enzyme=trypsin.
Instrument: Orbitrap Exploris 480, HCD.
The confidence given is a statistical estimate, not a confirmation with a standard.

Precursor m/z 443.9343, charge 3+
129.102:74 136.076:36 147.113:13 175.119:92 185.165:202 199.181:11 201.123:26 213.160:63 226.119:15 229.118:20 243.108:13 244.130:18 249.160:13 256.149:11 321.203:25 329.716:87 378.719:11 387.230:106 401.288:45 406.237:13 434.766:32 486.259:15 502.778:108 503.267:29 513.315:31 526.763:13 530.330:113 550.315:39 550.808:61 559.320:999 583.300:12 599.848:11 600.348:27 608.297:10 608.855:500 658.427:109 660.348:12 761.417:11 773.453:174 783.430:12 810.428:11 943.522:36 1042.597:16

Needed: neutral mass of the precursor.
1328.781 Da, obtained as 3 × (m/z − 1.00728).

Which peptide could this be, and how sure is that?
IVLSREESLKR, probability 99%

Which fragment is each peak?
  175.119 y1
  185.165 a2
  201.123 internal-LS
  213.160 b2
  406.237 y10³⁺
  502.778 y8²⁺
  550.315 y9-H2O²⁺
  550.808 y9-NH3²⁺
  559.320 y9²⁺
  599.848 y10-H2O²⁺
  608.855 y10²⁺
  761.417 y6
  810.428 b7-NH3
Likely co-fragmented peptide: IDKELIR, 2+, precursor 443.77. Ions: b2 229.118, y3 401.288, b4 486.259, y4 530.330, y5 658.427, y6 773.453